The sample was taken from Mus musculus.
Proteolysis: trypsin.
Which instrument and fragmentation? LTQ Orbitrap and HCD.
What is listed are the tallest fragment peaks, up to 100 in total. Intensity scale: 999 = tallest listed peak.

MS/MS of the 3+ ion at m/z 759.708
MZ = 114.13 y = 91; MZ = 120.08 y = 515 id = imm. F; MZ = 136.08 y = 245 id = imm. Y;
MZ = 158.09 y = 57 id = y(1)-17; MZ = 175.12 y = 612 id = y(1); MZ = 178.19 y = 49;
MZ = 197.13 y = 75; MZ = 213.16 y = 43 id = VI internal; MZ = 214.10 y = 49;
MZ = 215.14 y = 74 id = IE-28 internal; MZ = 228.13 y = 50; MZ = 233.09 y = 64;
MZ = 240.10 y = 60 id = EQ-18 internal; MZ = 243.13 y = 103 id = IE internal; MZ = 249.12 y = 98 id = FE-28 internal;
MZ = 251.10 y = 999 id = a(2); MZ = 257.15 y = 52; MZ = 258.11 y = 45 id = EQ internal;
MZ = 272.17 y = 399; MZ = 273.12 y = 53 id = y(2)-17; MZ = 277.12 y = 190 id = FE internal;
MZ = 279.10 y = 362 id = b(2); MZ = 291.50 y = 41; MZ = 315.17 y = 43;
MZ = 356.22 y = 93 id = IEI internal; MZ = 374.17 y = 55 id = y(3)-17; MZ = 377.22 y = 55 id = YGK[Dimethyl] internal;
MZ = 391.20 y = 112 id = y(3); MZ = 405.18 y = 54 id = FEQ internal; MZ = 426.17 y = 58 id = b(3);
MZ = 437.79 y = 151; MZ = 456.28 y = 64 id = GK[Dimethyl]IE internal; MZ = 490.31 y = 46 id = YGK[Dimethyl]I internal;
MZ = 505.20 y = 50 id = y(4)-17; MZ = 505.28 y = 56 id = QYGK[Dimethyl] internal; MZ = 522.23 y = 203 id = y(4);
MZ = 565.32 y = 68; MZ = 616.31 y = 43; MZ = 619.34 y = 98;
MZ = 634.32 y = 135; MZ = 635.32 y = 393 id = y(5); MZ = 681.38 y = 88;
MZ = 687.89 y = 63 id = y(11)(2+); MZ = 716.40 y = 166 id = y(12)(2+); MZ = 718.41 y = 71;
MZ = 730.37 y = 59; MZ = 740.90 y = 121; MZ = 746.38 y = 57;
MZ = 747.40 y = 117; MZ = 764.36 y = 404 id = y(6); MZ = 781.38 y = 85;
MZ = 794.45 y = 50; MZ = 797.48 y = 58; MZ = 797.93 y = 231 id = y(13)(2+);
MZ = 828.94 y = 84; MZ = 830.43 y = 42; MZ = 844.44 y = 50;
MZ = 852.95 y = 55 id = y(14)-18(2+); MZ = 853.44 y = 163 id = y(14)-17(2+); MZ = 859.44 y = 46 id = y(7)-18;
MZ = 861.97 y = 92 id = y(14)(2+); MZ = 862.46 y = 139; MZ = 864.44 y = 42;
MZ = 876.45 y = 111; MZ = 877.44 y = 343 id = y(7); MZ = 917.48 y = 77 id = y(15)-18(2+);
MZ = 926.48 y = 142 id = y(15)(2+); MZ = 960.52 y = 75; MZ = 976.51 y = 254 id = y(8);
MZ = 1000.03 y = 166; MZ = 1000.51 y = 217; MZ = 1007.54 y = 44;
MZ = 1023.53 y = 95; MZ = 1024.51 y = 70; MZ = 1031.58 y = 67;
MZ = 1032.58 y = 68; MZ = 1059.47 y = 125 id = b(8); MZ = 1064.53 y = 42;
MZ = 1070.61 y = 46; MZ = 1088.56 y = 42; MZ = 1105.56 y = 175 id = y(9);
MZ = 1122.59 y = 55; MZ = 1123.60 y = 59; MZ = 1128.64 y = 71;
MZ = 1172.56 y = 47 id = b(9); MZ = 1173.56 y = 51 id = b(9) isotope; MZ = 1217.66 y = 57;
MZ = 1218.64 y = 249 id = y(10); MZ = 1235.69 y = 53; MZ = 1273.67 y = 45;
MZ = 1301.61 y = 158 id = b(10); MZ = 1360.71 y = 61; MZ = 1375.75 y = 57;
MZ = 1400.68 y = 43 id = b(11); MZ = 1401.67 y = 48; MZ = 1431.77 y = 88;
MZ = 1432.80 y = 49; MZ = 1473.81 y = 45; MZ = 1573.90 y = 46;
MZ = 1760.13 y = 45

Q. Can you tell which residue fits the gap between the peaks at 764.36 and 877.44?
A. gap=113.08; residue=leucine or isoleucine (L/I); residue mass=113.08

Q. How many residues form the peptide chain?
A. Residue count: 18.

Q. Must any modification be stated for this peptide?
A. Yes, the peptide bears dimethylation on K8.

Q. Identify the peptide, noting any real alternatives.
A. DYFEQYGK[Dimethyl]IEVIEIMTDR
Chance of being right: 90%
Lower-ranked matches: nothing close